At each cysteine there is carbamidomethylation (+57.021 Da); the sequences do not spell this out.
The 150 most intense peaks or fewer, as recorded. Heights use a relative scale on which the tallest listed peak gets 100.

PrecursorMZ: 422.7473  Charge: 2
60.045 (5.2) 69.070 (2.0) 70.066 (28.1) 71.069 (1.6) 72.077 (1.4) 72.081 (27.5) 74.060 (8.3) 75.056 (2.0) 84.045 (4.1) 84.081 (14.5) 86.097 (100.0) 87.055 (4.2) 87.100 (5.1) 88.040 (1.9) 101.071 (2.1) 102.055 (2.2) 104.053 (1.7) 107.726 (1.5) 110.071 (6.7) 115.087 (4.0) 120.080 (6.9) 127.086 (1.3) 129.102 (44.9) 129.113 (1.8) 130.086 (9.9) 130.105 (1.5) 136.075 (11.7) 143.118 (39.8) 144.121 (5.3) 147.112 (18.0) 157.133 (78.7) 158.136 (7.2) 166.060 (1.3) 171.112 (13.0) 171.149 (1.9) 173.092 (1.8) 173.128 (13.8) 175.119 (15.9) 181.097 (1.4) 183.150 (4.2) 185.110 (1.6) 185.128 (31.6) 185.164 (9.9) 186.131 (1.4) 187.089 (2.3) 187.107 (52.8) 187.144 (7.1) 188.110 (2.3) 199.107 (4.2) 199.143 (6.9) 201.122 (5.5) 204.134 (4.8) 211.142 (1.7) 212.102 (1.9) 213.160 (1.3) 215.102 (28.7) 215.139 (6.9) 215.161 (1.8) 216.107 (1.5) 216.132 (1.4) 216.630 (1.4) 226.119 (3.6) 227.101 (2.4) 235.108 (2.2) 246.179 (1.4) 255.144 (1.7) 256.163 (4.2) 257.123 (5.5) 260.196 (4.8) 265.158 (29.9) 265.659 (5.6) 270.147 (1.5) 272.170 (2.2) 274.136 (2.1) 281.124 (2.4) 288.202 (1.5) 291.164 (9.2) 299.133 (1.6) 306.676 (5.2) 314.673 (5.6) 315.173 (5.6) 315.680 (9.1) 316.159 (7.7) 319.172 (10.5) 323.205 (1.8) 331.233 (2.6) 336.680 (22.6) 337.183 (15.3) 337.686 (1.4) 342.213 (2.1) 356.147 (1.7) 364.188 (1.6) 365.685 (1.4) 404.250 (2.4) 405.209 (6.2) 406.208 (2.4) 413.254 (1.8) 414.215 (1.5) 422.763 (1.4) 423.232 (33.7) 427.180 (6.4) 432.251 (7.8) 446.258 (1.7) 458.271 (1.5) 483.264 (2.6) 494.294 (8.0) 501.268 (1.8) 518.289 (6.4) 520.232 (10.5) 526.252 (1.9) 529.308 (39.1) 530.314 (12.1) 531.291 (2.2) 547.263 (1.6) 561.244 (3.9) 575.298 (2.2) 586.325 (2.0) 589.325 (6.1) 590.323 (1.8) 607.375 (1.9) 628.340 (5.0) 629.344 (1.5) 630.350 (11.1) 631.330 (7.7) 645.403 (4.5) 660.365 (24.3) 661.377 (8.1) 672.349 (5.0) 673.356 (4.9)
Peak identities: y1 +K at 147.112, y2 +G at 204.134, y3 +S at 291.164, y4 +L at 404.250, y5 +N at 518.289, y6 +A at 589.325, y7 +A at 660.365, b2 +AL at 185.128, b3 +A at 256.163, y1-H2O at 129.102, y1-NH3 at 130.086, y2-NH3 at 187.107, y3-NH3 at 274.136, y5-NH3 at 501.268, a2 at 157.133, AAN internal at 257.123, imm S at 60.045, imm K-NH3 at 84.081, imm L/I at 86.097, imm N at 87.055, imm L/I isotope at 87.100, y1-H2O isotope at 130.105, a2 isotope at 158.136, b2 isotope at 186.131, y2-NH3 isotope at 188.110, y6 isotope at 590.323
First choice: ALAANLSGK
Chance of being right: 0.99
Formula: C36H65N11O12
Calculated mass: 843.4814 Da
Cleavages seen: 7 of 8
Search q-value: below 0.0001
Measured neutral mass: 843.480 Da

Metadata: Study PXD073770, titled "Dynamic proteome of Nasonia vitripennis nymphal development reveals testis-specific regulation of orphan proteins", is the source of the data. The sample originates from Nasonia vitripennis. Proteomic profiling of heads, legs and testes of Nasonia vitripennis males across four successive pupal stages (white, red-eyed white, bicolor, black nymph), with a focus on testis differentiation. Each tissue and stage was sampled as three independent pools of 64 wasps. enzyme=trypsin. Instrument used: Q Exactive HF.